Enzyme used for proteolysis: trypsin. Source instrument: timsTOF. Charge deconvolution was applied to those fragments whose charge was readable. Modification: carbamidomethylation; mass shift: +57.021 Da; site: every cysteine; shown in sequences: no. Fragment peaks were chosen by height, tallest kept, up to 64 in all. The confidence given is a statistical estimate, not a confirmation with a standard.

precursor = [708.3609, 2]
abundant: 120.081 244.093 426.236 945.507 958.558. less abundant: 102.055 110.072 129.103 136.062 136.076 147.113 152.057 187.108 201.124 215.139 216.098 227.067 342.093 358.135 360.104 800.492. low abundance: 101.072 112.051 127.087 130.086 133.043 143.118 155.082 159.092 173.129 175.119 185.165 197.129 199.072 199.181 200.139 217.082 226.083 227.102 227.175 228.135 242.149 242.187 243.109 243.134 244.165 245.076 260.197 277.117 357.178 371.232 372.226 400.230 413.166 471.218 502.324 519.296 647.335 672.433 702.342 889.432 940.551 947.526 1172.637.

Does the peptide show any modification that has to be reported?
No modification to report.

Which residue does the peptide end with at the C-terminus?
The residue is lysine (K).

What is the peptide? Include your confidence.
NENLPESIFGAPK - 99%

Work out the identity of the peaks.
147.113 y1, 244.165 y2, 372.226 y4, 519.296 y5, 945.507 y9, 1172.637 y11, 244.093 b2, 358.135 b3, 471.218 b4, 129.103 y1-H2O, 130.086 y1-NH3, 226.083 b2-H2O, 227.067 b2-NH3, 216.098 a2, 357.178 int(ENL), 102.055 immonium E, 120.081 immonium F